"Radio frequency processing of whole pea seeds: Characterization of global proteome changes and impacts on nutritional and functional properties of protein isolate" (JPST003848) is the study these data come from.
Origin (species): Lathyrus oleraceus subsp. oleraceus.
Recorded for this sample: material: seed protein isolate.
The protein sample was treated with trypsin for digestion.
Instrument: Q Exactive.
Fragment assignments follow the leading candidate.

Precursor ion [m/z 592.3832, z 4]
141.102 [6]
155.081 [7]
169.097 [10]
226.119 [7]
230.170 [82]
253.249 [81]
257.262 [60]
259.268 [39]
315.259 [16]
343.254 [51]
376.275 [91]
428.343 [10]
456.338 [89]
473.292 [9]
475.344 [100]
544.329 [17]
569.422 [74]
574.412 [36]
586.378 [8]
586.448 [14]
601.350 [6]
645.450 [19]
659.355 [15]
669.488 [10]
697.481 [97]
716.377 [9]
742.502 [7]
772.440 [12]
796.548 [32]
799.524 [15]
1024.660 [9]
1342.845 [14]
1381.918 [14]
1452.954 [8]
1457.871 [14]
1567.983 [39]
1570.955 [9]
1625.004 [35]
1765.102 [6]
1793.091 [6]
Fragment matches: 376.275 -> y1, 475.344 -> y2, 574.412 -> y3, 645.450 -> y4, 742.502 -> y5, 799.524 -> y6, 1342.845 -> y9, 1457.871 -> y10, 1570.955 -> y11, 343.254 -> b1, 456.338 -> b2, 569.422 -> b3, 697.481 -> b4, 796.548 -> b5, 1024.660 -> b7, 1381.918 -> b8, 1452.954 -> b9, 1567.983 -> b10, 1625.004 -> b11, 1793.091 -> b13, 315.259 -> a1, 428.343 -> a2, 669.488 -> a4, 1765.102 -> a13, 141.102 -> int. PA-CO, 155.081 -> int. GP, 169.097 -> int. PA, 226.119 -> int. GPA, 473.292 -> int. DK[+229.1629], 544.329 -> int. DK[+229.1629]A, 586.378 -> int. IDK[+229.1629], 601.350 -> int. K[+229.1629]ADG, 659.355 -> int. DK[+229.1629]AD, 230.170 -> whole tag
Call: [+229.1629]-LILQVIDK[+229.1629]ADGPAVVK[+229.1629]
How sure: 99%
Theoretical neutral mass: 2365.4917 Da | Mass error: +5.1 ppm | Intensity explained: 82% | Source protein: Bet v I/Major latex protein domain-containing protein (KIW84_044613, A0A9D5AQL9) | Observed mass: 2365.504 Da | Stretches of unproven order: none